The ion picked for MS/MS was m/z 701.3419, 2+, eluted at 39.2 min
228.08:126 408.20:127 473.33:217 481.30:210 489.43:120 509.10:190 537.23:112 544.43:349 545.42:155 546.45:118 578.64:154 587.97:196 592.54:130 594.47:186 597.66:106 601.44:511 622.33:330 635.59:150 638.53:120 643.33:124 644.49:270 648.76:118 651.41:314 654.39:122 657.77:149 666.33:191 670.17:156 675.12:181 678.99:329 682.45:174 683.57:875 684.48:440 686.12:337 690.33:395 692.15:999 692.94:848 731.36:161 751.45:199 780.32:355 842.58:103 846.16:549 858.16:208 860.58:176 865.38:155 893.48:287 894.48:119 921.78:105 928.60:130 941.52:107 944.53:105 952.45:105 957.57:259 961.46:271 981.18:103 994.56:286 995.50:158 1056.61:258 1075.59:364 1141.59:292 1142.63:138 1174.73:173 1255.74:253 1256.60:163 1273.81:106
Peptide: not identified

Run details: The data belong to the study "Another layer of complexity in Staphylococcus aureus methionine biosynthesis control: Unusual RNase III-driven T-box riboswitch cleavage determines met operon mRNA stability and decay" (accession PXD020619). The biological material was derived from Staphylococcus aureus subsp. aureus str. Newman. Sample conditions: strain: Newman; material: cells; medium: chemically defined medium without methionine; treatment: methionine addition after methionine deprivation; dose: 10 mM methionine; time: 240 min after methionine addition; method: Orbitrap Elite, label-free. Peptides were produced with trypsin as the protease. The method of fragmentation was CID. Low-resolution MS/MS; allow 0.5 m/z on fragment masses.